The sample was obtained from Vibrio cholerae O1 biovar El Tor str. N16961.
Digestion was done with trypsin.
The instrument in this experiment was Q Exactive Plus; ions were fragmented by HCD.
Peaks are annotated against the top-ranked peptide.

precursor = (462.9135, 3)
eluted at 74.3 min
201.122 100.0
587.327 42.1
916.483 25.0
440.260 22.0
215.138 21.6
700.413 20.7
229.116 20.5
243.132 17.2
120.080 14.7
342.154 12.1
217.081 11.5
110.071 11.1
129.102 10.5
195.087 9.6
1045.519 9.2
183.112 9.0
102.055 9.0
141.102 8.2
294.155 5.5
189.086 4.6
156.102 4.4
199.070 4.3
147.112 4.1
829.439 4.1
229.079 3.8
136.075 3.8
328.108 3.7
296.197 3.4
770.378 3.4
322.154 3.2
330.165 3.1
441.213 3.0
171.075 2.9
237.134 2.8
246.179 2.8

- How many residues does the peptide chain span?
  Its length is 12 residues.

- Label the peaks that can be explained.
  147.11 = y(1), 246.18 = y(2), 440.26 = y(4), 587.33 = y(5), 700.41 = y(6), 916.48 = y(8), 1045.52 = y(9), 229.12 = b(2), 129.10 = y(1)-H2O, 201.12 = a(2), 189.09 = int. ES-CO, 195.09 = int. GH, 199.07 = int. ES-H2O, 215.14 = int. IE-CO, 217.08 = int. ES, 237.13 = int. HV, 243.13 = int. IE, 294.16 = int. GHV, 330.17 = int. IES, 342.15 = int. FGH, 102.06 = immonium E, 110.07 = immonium H, 120.08 = immonium F

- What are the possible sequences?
  DLIESELFGHVK [high, 99%]

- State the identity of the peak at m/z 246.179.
  m/z 246.179 corresponds to y(2), i.e. the last 2 residues (VK), charge 1+.

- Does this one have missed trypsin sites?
  No missed cleavages.

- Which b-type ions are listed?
  b2.

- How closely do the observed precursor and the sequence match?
  Theoretical m/z = 462.9136, thus error = -0.3 ppm.